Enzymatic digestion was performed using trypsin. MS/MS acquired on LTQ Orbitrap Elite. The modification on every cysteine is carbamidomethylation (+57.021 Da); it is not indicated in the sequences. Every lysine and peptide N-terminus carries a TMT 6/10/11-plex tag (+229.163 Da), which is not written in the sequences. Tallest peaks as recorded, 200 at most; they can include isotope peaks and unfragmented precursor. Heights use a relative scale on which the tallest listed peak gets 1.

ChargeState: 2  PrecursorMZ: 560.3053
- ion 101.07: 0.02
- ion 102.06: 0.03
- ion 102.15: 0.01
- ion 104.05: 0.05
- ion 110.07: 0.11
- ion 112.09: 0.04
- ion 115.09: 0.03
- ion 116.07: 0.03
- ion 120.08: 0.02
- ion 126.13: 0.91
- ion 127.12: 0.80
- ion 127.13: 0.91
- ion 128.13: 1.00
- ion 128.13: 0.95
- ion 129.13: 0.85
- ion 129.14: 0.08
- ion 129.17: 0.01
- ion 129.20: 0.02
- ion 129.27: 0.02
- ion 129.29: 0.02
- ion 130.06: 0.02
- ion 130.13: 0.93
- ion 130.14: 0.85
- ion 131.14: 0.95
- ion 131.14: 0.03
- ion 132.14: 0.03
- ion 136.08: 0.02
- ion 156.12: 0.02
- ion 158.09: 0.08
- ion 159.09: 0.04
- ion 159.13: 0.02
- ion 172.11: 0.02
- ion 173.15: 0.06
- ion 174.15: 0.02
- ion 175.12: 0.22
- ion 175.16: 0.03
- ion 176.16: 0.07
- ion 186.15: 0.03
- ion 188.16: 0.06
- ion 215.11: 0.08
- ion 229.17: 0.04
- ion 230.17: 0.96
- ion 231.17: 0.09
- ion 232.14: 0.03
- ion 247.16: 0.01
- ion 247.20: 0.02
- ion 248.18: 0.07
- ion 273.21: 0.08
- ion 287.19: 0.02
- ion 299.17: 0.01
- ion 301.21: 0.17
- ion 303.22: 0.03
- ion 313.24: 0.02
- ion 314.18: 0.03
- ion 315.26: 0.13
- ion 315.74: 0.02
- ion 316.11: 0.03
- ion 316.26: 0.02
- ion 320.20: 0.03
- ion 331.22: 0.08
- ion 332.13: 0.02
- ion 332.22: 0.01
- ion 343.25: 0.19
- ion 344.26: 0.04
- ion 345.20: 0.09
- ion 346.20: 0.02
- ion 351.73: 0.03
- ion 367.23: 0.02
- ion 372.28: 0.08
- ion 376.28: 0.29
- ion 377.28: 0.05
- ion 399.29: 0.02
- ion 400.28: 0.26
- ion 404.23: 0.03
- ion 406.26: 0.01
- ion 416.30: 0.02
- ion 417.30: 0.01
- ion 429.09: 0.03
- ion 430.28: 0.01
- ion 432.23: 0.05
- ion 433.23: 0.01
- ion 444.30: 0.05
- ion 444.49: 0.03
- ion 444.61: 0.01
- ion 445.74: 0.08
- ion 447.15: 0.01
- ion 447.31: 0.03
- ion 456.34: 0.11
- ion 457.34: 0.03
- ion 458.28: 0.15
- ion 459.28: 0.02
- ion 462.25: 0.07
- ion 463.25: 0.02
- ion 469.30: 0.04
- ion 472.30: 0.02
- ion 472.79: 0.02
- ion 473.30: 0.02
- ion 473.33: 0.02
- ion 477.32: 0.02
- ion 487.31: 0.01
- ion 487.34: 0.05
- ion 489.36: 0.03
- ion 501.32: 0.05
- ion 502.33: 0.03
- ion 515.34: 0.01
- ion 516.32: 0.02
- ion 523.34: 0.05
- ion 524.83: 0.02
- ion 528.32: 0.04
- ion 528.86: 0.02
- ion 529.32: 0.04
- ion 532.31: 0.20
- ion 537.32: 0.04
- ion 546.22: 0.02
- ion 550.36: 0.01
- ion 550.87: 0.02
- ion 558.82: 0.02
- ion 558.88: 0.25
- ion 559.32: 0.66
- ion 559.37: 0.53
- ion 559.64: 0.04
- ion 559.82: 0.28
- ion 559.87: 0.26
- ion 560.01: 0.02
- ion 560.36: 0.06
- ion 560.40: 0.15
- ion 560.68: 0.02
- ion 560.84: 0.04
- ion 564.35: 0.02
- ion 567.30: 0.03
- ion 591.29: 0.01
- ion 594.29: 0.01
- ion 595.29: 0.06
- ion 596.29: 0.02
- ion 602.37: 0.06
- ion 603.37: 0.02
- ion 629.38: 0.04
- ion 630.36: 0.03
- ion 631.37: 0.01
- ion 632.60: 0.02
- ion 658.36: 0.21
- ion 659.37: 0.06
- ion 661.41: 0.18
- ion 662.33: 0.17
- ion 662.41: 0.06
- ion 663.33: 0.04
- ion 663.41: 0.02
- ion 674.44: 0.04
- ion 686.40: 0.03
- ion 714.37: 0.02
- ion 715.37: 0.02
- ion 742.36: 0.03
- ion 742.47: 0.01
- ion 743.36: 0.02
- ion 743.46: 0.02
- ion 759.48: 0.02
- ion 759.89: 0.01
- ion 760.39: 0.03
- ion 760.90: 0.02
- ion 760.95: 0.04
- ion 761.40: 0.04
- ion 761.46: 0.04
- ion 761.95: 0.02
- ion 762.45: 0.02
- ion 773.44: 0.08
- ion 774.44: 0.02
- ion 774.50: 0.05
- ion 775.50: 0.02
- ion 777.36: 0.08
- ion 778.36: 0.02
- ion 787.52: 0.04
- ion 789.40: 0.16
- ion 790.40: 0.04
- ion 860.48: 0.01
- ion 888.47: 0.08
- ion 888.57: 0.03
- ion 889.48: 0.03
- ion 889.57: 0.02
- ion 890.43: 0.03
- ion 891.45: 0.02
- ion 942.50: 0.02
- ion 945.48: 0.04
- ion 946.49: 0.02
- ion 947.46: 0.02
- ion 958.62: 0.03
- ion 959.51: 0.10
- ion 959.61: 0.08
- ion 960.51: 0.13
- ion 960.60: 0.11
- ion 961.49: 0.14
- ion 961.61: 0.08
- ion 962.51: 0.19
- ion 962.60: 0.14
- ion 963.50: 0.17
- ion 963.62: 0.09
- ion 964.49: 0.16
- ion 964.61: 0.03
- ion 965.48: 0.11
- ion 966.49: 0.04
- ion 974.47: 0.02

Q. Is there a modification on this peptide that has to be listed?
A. Modifications to report: none.

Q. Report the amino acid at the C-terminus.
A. Arginine (R)

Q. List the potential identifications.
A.
* IDAEMVGR (prob. 0.99)

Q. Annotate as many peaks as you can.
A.
E immonium	102.06
M immonium	104.05
R-17 immonium	112.09
reporter	126.13
reporter	127.12
reporter	127.13
reporter	128.13
reporter	128.13
reporter	129.13
reporter	129.14
reporter	130.13
reporter	130.14
reporter	131.14
reporter	131.14
reporter isotope	132.14
y1-17	158.09
y1	175.12
y2-17	215.11
cleaved tag	230.17
cleaved tag isotope	231.17
y2	232.14
y3-17	314.18
a1	315.26
int DAE	316.11
a1 isotope	316.26
int AEM	332.13
b1	343.25
b1 isotope	344.26
a2	430.28
int DAEM	447.15
b2	458.28
b2 isotope	459.28
y4	462.25
y4 isotope	463.25
a3	501.32
a3 isotope	502.33
b3	529.32
y5	591.29
a4	630.36
b4	658.36
b4 isotope	659.37
y6	662.33
y6 isotope	663.33
y7	777.36
y7 isotope	778.36
b5	789.40
b5 isotope	790.40
a6	860.48
b6	888.47
b6 isotope	889.48
b7	945.48
b7 isotope	946.49

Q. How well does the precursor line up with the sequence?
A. From the calculated m/z, 560.3051, an error of +0.3 ppm follows.